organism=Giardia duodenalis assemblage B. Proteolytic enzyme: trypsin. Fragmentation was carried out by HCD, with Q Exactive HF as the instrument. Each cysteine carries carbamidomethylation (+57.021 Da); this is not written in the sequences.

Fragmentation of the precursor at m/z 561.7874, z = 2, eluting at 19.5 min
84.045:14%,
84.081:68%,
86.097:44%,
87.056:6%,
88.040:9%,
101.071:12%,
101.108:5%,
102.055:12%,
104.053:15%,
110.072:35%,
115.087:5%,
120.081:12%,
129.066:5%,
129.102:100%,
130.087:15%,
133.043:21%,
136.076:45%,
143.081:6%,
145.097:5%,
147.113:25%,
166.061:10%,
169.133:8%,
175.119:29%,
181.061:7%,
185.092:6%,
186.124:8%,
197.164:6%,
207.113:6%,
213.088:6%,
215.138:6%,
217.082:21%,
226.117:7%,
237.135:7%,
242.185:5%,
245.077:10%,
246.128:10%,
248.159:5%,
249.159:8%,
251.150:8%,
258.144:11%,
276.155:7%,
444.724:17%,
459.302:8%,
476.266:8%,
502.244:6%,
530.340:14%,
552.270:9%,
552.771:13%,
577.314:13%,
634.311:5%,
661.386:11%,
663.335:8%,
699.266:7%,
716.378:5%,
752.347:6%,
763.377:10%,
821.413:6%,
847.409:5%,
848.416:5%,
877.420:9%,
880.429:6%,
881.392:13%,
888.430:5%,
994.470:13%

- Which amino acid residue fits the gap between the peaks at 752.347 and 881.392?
  With a residue mass of 129.043, glutamate (E) matches the gap of 129.045.

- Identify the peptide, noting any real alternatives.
  KLEAEFEEK - 99%

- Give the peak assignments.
  129.102	y1-H2O+
84.081	Imm-K-NH3
86.097	Imm-L/I
147.113	y1+
130.087	y1-NH3+
84.045	Imm-E-H2O
994.470	y8+
552.771	parent-H2O++
881.392	y7+
120.081	Imm-F
102.055	Imm-E
258.144	y2-H2O+
552.270	y4+
276.155	y2+
752.347	y6+
242.185	b2+
101.108	a1+
847.409	b7+

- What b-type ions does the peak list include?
  b2 and b7.

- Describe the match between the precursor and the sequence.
  Referenced to the computed m/z of 561.7875, the error is -0.2 ppm.

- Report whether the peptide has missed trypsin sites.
  Missed cleavages: 1; C-terminal to K1.

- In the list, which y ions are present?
  y1, y2, y4, y6, y7 and y8.